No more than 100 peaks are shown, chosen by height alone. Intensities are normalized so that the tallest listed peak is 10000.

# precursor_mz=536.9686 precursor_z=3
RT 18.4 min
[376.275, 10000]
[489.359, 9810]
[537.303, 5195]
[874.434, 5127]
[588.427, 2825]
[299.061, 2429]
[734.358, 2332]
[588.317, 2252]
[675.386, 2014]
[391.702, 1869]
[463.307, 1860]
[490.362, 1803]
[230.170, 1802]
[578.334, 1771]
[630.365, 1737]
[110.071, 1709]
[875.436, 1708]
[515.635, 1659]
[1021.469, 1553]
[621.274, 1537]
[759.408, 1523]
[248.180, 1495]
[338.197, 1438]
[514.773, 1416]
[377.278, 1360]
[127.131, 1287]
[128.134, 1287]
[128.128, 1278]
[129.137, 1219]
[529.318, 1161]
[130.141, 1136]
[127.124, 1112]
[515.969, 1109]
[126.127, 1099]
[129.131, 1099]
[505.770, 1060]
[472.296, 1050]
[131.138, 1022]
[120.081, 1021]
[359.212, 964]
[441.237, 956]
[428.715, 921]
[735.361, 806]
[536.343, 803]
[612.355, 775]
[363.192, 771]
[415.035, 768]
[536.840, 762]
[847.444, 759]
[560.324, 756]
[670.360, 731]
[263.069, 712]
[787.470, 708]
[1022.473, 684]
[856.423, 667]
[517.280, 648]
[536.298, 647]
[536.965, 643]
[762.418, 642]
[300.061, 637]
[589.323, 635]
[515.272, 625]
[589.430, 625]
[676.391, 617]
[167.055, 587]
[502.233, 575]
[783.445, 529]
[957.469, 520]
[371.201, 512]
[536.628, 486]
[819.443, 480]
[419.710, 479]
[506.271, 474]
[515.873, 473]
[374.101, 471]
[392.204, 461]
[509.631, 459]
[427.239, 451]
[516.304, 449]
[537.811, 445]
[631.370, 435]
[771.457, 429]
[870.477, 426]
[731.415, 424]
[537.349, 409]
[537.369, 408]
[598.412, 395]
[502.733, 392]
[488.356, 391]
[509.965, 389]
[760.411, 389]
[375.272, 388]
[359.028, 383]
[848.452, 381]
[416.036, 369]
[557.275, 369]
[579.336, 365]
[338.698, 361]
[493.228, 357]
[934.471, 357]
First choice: (tmt)-EIGTEDM(ox)VIK(tmt)
Certainty: near certain
Chemical formula: C64[13C]8H123N13[15N]2O23S; Monoisotopic mass: 1607.8846 Da; Error: -0.4 ppm; Share of listed intensity explained: 53%; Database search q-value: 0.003; Species: Chaetomium thermophilum; Stretches of unproven order: none
Annotated peaks: 376.28 = y1 | 489.36 = y2 | 588.43 = y3 | 359.21 = b1 | 472.30 = b2 | 529.32 = b3 | 630.37 = b4 | 759.41 = b5 | 874.43 = b6 | 1021.47 = b7 | 612.36 = b4-H2O | 856.42 = b6-H2O | 957.47 = b7-CH4SO | 731.42 = a5 | 515.64 = precursor-CH4SO³⁺ | 536.97 = precursor³⁺ | 263.07 = int DM(ox) | 230.17 = whole tag | 126.13 = tag reporter | 127.12 = tag reporter | 127.13 = tag reporter | 128.13 = tag reporter | 128.13 = tag reporter | 129.13 = tag reporter | 129.14 = tag reporter | 130.14 = tag reporter | 131.14 = tag reporter | 377.28 = y1+i | 490.36 = y2+i | 515.97 = precursor-CH4SO³⁺+i | 516.30 = precursor-CH4SO³⁺+2i | 589.43 = y3+i | 631.37 = b4+i | 760.41 = b5+i | 875.44 = b6+i | 1022.47 = b7+i

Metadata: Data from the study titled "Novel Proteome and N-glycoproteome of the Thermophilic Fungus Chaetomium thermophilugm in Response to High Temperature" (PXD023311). The sample was sourced from Thermochaetoides thermophila. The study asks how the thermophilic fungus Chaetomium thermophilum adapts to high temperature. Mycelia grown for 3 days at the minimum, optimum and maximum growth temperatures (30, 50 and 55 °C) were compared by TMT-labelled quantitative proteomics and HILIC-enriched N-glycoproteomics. Recorded for this sample: strain: CGMCC 3.17990; material: mycelium; medium: CCM medium; time: 3 days growth; temperature: 30, 50 and 55 °C mixed in one TMT set; fraction: 5. Proteins were subjected to digestion with trypsin. The mass spectrometer used was Q Exactive Plus, with HCD as the fragmentation method.